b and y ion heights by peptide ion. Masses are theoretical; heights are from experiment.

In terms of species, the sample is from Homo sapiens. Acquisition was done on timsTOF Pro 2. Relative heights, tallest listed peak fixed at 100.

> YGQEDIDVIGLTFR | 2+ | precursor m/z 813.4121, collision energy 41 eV
423.24(65) [y3] 536.32(87) [y4] 593.22(49) [b5] 593.34(74) [y5]
706.30(42) [b6] 706.42(100) [y6] 805.49(32) [y7] 920.40(57) [b8]
920.52(22) [y8] 1033.48(45) [b9] 1033.60(30) [y9] 1148.63(65) [y10]
1277.67(48) [y11]

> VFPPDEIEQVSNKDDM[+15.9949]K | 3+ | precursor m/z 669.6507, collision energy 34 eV
294.15(74) [y2] 383.67(64) [y6 2+] 427.19(53) [y7 2+] 524.20(46) [y4]
605.27(56) [y10 2+] 766.34(43) [y6] 832.38(100) [y14 2+] 853.37(6) [y7]
880.90(68) [y15 2+] 952.44(48) [y8]

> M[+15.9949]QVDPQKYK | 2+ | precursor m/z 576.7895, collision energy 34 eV
276.10(67) [b2] 310.18(71) [y2] 375.17(79) [b3] 438.27(77) [y3]
490.20(91) [b4] 566.33(56) [y4] 663.38(94) [y5] 715.31(100) [b6]
778.41(40) [y6] 843.40(43) [b7] 877.48(87) [y7] 1005.54(60) [y8]
1006.47(42) [b8]

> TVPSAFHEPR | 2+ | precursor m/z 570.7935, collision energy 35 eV
272.17(60) [y2] 401.21(71) [y3] 538.27(66) [y4] 603.31(36) [b6]
685.34(100) [y5] 740.37(45) [b7] 756.38(70) [y6] 843.41(83) [y7]
869.42(27) [b8] 940.46(63) [y8]

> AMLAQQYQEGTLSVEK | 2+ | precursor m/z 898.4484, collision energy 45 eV
316.17(92) [b3] 375.22(68) [y3] 387.21(75) [b4] 462.26(100) [y4]
515.26(51) [b5] 676.39(37) [y6] 733.41(50) [y7] 806.39(44) [b7]
862.45(38) [y8] 990.51(23) [y9] 1063.49(48) [b9] 1153.57(54) [y10]
1281.63(59) [y11]

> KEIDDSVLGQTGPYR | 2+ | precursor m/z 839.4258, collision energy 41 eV
258.14(49) [b2] 371.23(50) [b3] 486.26(88) [b4] 492.26(71) [y4]
593.30(59) [y5] 601.28(65) [b5] 688.31(25) [b6] 721.36(37) [y6]
778.38(100) [y7] 787.38(84) [b7] 891.47(66) [y8] 900.47(54) [b8]
990.54(7) [y9] 1077.57(61) [y10] 1186.59(23) [b11] 1307.62(16) [y12]
1549.75(21) [y14]

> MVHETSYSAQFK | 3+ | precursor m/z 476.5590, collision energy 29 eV
290.66(100) [y5 2+] 368.18(66) [b3] 422.24(72) [y3] 493.28(18) [y4]
497.22(8) [b4] 580.31(71) [y5] 598.27(21) [b5] 648.81(88) [y11 2+]
685.30(81) [b6] 743.37(80) [y6] 830.40(67) [y7] 848.36(56) [b7]
1060.49(12) [y9]

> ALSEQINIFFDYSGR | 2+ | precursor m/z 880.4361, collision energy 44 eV
319.17(100) [y3] 529.26(72) [b5] 597.26(100) [y5] 642.35(49) [b6]
744.33(99) [y6] 869.47(80) [b8] 891.40(83) [y7] 1118.53(35) [y9]
1359.67(69) [y11] 1575.74(51) [y13]

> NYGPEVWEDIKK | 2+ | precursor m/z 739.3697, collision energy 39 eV
275.21(59) [y2] 278.11(92) [b2] 335.14(64) [b3] 388.29(73) [y3]
503.32(58) [y4] 561.23(79) [b5] 632.36(54) [y5] 660.30(60) [b6]
818.44(100) [y6] 917.51(11) [y7] 1046.55(73) [y8] 1143.60(59) [y9]
1200.63(57) [y10] 1363.69(9) [y11]

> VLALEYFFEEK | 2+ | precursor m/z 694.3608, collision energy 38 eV
213.16(36) [b2] 276.16(89) [y2] 284.20(68) [b3] 397.28(34) [b4]
405.20(66) [y3] 552.27(66) [y4] 699.33(100) [y5] 862.40(40) [y6]
991.44(92) [y7] 1104.52(54) [y8] 1175.56(66) [y9] 1288.65(36) [y10]

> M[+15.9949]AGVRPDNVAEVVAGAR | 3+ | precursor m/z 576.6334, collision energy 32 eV
276.10(46) [b3] 303.18(27) [y3] 374.21(36) [y4] 429.20(45) [b8 2+]
473.28(83) [y5] 478.73(88) [b9 2+] 514.25(46) [b10 2+] 572.35(65) [y6]
578.77(52) [b11 2+] 599.31(37) [y12 2+] 628.31(51) [b12 2+] 677.37(6) [y13 2+]
677.84(37) [b13 2+] 701.39(61) [y7] 743.35(72) [b7] 755.41(70) [y15 2+]
772.43(98) [y8] 790.93(34) [y16 2+] 857.39(66) [b8] 871.50(15) [y9]
956.46(100) [b9] 985.54(31) [y10] 1027.50(28) [b10] 1156.54(26) [b11]
1197.62(17) [y12] 1255.61(34) [b12]